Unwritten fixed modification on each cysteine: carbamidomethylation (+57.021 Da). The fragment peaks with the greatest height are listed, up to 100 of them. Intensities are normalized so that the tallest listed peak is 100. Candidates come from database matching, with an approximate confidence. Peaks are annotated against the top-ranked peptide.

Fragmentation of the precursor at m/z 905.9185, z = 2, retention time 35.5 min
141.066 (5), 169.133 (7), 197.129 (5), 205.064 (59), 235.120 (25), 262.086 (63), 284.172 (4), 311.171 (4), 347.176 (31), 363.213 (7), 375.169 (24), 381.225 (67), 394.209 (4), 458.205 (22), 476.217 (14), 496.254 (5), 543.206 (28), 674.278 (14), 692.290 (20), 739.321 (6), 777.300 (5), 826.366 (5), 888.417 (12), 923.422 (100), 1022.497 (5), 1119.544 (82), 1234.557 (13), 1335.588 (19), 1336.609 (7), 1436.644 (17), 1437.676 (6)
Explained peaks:
mz,ion
141.066,b2-CH4SO
169.133,PV-CO internal
197.129,PV internal
205.064,b2
235.120,PH internal
262.086,b3
284.172,y2
311.171,b4-CH4SO
347.176,a4
363.213,y3-H2O
375.169,b4
381.225,y3
458.205,b5-H2O
476.217,b5
496.254,y4
543.206,PTGGDD internal
674.278,b7-H2O
692.290,b7
826.366,y8
888.417,b9
923.422,y9
1022.497,y10
1119.544,y11
Assignment: M[+15.9949]GGLTTDPVPTGGDDPHK
Probability correct: 0.99
Modified residues: oxidation on M1
Molecular formula: C75H119N21O29S
Monoisotopic mass: 1809.8203 Da
Precursor mass error: +1.2 ppm
Matched intensity: 89%
Bonds covered: 11 of 17
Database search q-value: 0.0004
Neutral mass: 1809.822 Da
Order not fixed by the main ion series: M1-G2, T6-D7, T11-D14, H17-K18

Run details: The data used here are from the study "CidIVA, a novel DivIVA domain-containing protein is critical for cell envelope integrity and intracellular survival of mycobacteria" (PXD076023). FLAG immunoprecipitation from cell lysates; reduction with TCEP, alkylation with iodoacetamide, trypsin digestion 16 h at 37 °C, C18 cleanup; LC-MS/MS on Orbitrap, Proteome Discoverer results. Sample conditions: organism: Mycobacterium smegmatis; material: cell lysate immunoprecipitate; treatment: anti-FLAG pull-down; time: 12 h growth. The protease here was trypsin. Instrument: orbitrap, HCD.